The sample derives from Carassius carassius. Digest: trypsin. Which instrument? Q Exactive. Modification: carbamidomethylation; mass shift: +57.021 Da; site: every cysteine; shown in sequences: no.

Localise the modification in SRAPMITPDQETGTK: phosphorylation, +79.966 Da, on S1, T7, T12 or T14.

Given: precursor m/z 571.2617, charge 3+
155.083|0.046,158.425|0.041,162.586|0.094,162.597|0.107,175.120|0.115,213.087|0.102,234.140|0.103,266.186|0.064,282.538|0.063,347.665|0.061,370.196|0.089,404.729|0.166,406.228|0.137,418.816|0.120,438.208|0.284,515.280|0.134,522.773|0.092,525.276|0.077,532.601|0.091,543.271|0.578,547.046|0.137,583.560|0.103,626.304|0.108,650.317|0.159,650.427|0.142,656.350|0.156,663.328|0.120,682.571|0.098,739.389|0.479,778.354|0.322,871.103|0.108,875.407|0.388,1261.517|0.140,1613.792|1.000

The site turns out to be T7: SRAPMIT(ph)PDQETGTK. The modification must be on T7, not on T12, to fit y8++ at 438.208, y7 at 778.354 and y8 at 875.407. When tested against b5 at 543.271 and b6 at 656.350, the placement at T7 holds and the placement at S1 does not. Localization to T7 is in line with y8++ at 438.208, y7 at 778.354 and y8 at 875.407; localization to T14 is not.

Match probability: 0.99
Peaks accounted for:
b5 543.27
b7-H3PO4 739.39
y8 875.41
y7 778.35
y8++ 438.21
y12-H3PO4++ 650.32
b6 656.35
y4 406.23
y6 663.33
int. PD 213.09
b7-H3PO4++ 370.20